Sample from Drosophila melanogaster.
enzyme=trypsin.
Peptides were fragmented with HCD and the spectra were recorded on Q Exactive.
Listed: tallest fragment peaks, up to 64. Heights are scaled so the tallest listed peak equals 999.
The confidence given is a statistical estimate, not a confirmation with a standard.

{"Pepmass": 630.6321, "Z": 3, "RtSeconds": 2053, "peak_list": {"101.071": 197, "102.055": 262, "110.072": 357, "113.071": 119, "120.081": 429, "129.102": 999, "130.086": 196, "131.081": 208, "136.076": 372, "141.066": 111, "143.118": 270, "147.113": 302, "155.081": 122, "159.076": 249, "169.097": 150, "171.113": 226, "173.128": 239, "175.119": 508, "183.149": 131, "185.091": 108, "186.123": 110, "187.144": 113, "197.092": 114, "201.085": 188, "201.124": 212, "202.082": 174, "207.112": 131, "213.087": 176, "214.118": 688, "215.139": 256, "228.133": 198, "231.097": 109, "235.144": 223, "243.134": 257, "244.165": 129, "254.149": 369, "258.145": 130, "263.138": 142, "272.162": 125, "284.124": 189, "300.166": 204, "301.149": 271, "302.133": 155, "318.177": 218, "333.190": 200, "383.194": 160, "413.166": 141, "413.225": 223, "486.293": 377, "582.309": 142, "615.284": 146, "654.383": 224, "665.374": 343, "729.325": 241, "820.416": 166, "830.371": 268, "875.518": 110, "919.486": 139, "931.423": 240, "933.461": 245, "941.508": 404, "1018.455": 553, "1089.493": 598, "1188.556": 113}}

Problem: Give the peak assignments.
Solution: 175.12 -> y1 +R, 413.23 -> y3 +TH, 615.28 -> y5 +SD, 729.33 -> y6 +N, 830.37 -> y7 +T, 931.42 -> y8 +T, 1018.46 -> y9 +S, 1089.49 -> y10 +A, 1188.56 -> y11 +V, 159.08 -> b2 +GT, 272.16 -> b3 +L, 141.07 -> b2-H2O, 254.15 -> b3-H2O, 383.19 -> b4-H2O, 131.08 -> a2, 244.17 -> a3, 258.15 -> internal VAS, 284.12 -> internal AET-H2O, 302.13 -> internal AET, 102.06 -> imm E, 110.07 -> imm H

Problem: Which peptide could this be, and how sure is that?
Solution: GTLEAETVASTTNSDTHR (99%)